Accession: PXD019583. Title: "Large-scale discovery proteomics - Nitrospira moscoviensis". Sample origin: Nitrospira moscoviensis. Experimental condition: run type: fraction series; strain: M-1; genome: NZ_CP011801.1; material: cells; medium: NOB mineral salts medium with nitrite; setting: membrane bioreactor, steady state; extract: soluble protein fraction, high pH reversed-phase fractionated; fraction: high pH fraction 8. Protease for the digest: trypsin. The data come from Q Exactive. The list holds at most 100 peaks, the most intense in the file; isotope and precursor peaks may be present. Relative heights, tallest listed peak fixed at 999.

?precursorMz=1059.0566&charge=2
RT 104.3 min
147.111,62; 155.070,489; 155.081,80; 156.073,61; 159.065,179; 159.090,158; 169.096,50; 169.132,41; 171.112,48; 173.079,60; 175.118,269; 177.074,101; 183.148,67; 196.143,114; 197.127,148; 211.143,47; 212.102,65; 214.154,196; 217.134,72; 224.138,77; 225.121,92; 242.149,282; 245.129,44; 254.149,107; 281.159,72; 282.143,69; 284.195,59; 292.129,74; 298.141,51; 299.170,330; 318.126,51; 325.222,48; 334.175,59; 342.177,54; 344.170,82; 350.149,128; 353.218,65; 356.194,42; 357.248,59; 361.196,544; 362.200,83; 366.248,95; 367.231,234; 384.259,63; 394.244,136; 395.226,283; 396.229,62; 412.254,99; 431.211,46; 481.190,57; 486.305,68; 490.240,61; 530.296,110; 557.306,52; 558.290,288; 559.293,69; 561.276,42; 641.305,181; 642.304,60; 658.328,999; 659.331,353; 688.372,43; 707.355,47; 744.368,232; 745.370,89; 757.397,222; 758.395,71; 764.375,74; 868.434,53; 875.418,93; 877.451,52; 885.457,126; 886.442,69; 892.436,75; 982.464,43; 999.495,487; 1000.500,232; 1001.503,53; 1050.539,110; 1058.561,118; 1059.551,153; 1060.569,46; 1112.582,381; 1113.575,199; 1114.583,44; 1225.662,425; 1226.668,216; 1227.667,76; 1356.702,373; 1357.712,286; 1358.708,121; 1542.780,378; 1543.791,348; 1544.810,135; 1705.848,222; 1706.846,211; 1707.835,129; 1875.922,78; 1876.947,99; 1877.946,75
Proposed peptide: QLGLYWMLLNQVPAEWR
Confidence: very likely, 90%
PTMs: none
Calculated monoisotopic mass: 2116.0928 Da
Bonds covered: 15 of 16
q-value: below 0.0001
Precursor neutral mass: 2116.099 Da
Fragment assignments:
175.118,y1 +R
361.196,y2 +W
490.240,y3 +E
561.276,y4 +A
658.328,y5 +P
757.397,y6 +V
885.457,y7 +Q
999.495,y8 +N
1112.582,y9 +L
1225.662,y10 +L
1356.702,y11 +M
1542.780,y12 +W
1705.848,y13 +Y
242.149,b2 +QL
299.170,b3 +G
412.254,b4 +L
892.436,b7 +YWM
344.170,y2-NH3
641.305,y5-NH3
868.434,y7-NH3
982.464,y8-NH3
224.138,b2-H2O
225.121,b2-NH3
281.159,b3-H2O
282.143,b3-NH3
394.244,b4-H2O
395.226,b4-NH3
557.306,b5-H2O
558.290,b5-NH3
744.368,b6-NH3
214.154,a2
384.259,a4
1050.539,precursor-NH3++
169.096,int PA
169.132,int VP-CO
171.112,int LG
197.127,int VP
217.134,int ML-CO
245.129,int ML
284.195,int LGL
298.141,int PAE
318.126,int WM
334.175,int GLY
342.177,int NQV
350.149,int YW
356.194,int LNQ
431.211,int WML
481.190,int YWM
159.090,imm W
362.200,y2 13C
396.229,b4-NH3 13C
559.293,b5-NH3 13C
642.304,y5-NH3 13C
659.331,y5 13C
745.370,b6-NH3 13C
758.395,y6 13C
1000.500,y8 13C
1001.503,y8 13C2
1226.668,y10 13C
1227.667,y10 13C2
1357.712,y11 13C
1358.708,y11 13C2
1543.791,y12 13C
1706.846,y13 13C